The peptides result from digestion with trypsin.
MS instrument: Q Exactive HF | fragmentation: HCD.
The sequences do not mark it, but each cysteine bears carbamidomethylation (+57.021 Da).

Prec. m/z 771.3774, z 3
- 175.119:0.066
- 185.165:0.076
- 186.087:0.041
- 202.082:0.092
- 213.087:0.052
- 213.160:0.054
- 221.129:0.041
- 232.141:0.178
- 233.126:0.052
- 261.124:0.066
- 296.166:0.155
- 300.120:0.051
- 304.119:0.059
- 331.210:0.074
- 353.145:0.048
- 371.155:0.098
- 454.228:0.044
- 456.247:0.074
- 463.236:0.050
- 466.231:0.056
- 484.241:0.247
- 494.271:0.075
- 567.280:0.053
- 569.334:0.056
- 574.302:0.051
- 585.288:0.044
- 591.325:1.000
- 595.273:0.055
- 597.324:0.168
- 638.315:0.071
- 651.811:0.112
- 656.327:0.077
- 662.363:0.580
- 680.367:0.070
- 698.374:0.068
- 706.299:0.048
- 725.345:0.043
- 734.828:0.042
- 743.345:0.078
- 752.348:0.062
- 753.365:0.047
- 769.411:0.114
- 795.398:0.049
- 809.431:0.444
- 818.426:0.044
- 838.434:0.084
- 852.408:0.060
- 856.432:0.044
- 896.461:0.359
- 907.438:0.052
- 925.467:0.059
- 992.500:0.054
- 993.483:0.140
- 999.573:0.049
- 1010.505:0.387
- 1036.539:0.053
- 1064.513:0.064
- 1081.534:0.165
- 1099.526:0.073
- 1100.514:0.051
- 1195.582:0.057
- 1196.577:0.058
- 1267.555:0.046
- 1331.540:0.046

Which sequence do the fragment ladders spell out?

Converting the precursor at m/z 771.3774 (3+) to neutral mass gives 2311.110 Da.

The y-ion series, read from the C-terminus, with a start of 19.018 (water plus a proton):
y1 175.119: +156.101 = R
y2 232.141: +57.022 = G
y3 331.210: +99.069 = V
y4 494.271: +163.061 = Y
y5 591.325: +97.054 = P
y6 662.363: +71.038 = A
y7 809.431: +147.068 = F
y8 896.461: +87.030 = S
y9 1010.505: +114.044 = N
y10 1081.534: +71.029 = A
y11 1195.582: +114.048 = N
Last y ion to MH+: 1116.54 = a stretch of undetermined residues

Start at 1.007 (a proton) and follow the b series from the N-terminus:
b? 484.241: +483.234 = a stretch of undetermined residues
b? 597.324: +113.083 = L/I
b? 698.374: +101.050 = T
b? 769.411: +71.037 = A
b? 856.432: +87.021 = S

Given the precursor mass, the b ion at 856.432 and the y ion at 1195.582 break bonds that are 261.11 apart: a gap that fits F + N (order open)

Result: [483.234]LTAS[261.11]NANSFAPYVGR, incomplete where a mass is shown. L stands for leucine or isoleucine, which have the same mass.

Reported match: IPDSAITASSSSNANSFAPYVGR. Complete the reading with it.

The gap of 483.234 is IPDSA, calculated 483.233.
The gap of 261.11 is SSS, calculated 261.096.
Peptide mass: 2311.108 Da (calculated).

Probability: 99%
Assignments: 175.119: y1, 232.141: y2, 331.210: y3, 494.271: y4, 591.325: y5, 296.166: y5^2, 662.363: y6, 809.431: y7, 896.461: y8, 1010.505: y9, 1081.534: y10, 1195.582: y11, 484.241: b5, 597.324: b6, 698.374: b7, 769.411: b8, 856.432: b9, 574.302: y5-NH3, 992.500: y9-H2O, 993.483: y9-NH3, 1064.513: y10-NH3, 466.231: b5-H2O, 680.367: b7-H2O, 838.434: b9-H2O, 925.467: b10-H2O, 1099.526: b12-H2O, 456.247: a5, 569.334: a6, 186.087: internal-NA, 202.082: internal-SN, 213.087: internal-PD, 261.124: internal-PY, 300.120: internal-PDS, 371.155: internal-PDSA, 585.288: internal-PDSAIT, 1196.577: y11 iso1